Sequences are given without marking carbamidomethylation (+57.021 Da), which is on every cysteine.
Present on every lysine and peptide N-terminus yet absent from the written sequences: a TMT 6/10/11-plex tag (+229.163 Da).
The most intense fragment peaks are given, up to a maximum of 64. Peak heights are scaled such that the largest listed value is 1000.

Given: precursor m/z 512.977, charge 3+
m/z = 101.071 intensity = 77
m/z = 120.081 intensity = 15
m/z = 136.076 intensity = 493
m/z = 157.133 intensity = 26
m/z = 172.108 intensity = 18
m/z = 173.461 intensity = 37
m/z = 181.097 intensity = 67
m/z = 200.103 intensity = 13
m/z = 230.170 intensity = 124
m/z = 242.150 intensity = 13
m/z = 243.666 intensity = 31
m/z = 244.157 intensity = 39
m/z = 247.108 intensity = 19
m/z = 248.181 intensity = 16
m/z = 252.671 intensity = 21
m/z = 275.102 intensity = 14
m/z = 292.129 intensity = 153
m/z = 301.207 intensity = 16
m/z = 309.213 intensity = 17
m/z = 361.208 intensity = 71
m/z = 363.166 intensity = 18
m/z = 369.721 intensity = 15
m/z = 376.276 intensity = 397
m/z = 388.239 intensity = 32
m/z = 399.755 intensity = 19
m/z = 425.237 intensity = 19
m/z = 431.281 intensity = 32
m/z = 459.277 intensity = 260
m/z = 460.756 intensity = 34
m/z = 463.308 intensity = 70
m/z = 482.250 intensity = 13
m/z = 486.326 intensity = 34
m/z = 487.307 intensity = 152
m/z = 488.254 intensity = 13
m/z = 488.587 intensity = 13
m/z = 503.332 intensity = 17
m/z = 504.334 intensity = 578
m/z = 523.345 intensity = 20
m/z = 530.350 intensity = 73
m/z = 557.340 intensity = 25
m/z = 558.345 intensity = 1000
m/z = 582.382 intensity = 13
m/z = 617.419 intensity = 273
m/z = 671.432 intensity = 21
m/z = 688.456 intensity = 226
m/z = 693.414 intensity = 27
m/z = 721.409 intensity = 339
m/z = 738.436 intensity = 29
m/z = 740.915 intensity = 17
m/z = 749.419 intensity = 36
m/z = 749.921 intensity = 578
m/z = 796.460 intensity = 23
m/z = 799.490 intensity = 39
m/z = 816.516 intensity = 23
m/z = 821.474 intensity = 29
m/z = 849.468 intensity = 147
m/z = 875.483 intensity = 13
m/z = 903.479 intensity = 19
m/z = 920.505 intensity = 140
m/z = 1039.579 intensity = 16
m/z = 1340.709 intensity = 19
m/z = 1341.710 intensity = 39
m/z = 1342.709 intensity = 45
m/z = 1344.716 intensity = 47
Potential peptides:
1. ASAVYQALQK (0.99)
PTMs: only the fixed ones
Calculated monoisotopic mass: 1535.9077 Da
Matched intensity: 77%
Backbone bonds with an ion: 9 of 9
Taxon: Homo sapiens
Precursor neutral mass: 1535.909 Da
Order not fixed by the main ion series: none
Explained peaks: 101.07 (imm Q); 136.08 (imm Y); 172.11 (internal QA-28); 200.10 (internal QA); 230.17 (cleaved tag); 242.15 (internal LQ); 244.16 (y2-17^2+); 252.67 (y2^2+); 292.13 (internal YQ); 301.21 (b1); 309.21 (y3^2+); 363.17 (internal YQA); 376.28 (y1); 388.24 (b2); 431.28 (a3); 459.28 (b3); 486.33 (y2-18); 487.31 (y2-17); 504.33 (y2); 530.35 (a4); 558.35 (b4); 617.42 (y3); 671.43 (y4-17); 688.46 (y4); 693.41 (a5); 721.41 (b5); 799.49 (y5-17); 816.52 (y5); 821.47 (a6); 849.47 (b6); 903.48 (b7-17); 920.51 (b7)

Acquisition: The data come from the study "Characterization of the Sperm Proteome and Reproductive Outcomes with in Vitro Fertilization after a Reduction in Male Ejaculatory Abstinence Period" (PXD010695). The sample derives from Homo sapiens. Sample details: material: sperm from semen; clinical group: normal. The proteins were cleaved with trypsin. Measured on Orbitrap Fusion (HCD).